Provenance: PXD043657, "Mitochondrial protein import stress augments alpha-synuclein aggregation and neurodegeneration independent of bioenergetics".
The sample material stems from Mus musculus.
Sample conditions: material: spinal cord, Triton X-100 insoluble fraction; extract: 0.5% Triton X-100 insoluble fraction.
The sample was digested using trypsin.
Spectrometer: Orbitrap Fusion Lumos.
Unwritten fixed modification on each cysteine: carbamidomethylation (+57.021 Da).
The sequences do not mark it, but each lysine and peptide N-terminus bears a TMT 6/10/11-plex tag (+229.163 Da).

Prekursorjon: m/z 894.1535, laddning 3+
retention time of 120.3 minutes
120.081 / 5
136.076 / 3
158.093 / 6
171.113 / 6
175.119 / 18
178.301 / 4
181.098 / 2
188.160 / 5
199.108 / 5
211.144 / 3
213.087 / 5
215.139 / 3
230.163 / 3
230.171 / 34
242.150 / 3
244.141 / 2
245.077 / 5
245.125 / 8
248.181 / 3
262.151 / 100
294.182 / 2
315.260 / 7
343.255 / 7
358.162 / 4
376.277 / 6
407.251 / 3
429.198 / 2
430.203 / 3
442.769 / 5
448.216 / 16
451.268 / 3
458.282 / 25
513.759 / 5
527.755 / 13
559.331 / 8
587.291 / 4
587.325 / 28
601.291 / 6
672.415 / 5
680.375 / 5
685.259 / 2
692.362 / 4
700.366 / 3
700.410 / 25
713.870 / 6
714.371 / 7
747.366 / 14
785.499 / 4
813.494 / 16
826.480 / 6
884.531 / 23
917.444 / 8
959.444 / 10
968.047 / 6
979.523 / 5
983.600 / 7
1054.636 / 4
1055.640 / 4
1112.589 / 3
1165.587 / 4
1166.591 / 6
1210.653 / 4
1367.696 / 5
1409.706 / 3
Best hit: LDEILAVAAEPTLRPDIADADSR (prob. 99%)
Molecular formula: C113[13C]4H195N30[15N]O40; Monoisotopic mass: 2679.4282 Da; Precursor error: +3.9 ppm; From protein: SH3 and multiple ankyrin repeat domains protein 3 (Shank3, Q4ACU6); Precursor neutral mass: 2679.439 Da
Peak annotations:
158.093 y1-NH3
171.113 internal AV
175.119 y1
181.098 internal PT-H2O
199.108 internal PT
213.087 internal PD
215.139 internal TL
230.171 cleaved tag
242.150 internal AVA
244.141 y2-H2O
245.077 internal DE
245.125 y2-NH3
262.151 y2
315.260 a1
343.255 b1
358.162 internal DEI
430.203 y4-H2O
448.216 y4
458.282 b2
559.331 a3
587.325 b3
672.415 a4
680.375 internal PTLRPD
700.410 b4
713.870 y13^2
714.371 y13^2 isotope
747.366 y7
785.499 a5
813.494 b5
884.531 b6
959.444 y9
983.600 b7
1054.636 b8
1055.640 b8 isotope
1409.706 y13-NH3